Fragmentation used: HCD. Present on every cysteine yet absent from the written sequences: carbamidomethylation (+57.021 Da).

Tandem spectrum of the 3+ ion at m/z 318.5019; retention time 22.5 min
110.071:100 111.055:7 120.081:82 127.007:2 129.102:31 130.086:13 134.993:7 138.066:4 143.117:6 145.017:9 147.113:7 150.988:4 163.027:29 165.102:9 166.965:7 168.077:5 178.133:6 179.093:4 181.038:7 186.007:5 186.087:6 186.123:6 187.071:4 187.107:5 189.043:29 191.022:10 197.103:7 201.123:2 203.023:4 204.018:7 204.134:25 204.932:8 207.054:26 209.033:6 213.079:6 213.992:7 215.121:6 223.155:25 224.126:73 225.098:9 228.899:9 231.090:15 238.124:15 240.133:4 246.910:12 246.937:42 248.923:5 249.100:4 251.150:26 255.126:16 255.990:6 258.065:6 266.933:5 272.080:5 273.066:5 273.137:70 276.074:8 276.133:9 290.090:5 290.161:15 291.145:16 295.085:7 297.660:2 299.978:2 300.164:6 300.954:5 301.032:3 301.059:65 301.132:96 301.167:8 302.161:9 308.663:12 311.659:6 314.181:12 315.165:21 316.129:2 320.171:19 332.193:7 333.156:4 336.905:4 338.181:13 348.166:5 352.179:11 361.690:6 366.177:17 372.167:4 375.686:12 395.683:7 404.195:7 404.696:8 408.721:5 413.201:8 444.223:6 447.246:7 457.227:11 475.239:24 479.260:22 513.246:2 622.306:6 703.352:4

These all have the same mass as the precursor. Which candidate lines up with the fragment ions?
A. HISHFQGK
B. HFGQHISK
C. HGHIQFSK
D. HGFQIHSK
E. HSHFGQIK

A, i.e. HISHFQGK.

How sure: near certain, 99%
Fragment assignments: y_1 (147.113), y_2 (204.134), y_3 (332.193), y_4 (479.260), y_4(2+) (240.133), y_5(2+) (308.663), y_6 (703.352), y_6(2+) (352.179), y_7(2+) (408.721), b_2 (251.150), b_3 (338.181), b_4 (475.239), b_4(2+) (238.124), b_5 (622.306), b_5(2+) (311.659), b_6(2+) (375.686), b_7(2+) (404.195), y_1-18 (129.102), y_1-17 (130.086), y_2-18 (186.123), y_2-17 (187.107), y_3-18 (314.181), y_3-17 (315.165), b_3-18 (320.171), b_4-18 (457.227), b_7-17(2+) (395.683), a_2 (223.155), a_4 (447.246), FQG internal (333.156), SHF internal (372.167), immonium H (110.071), immonium F (120.081)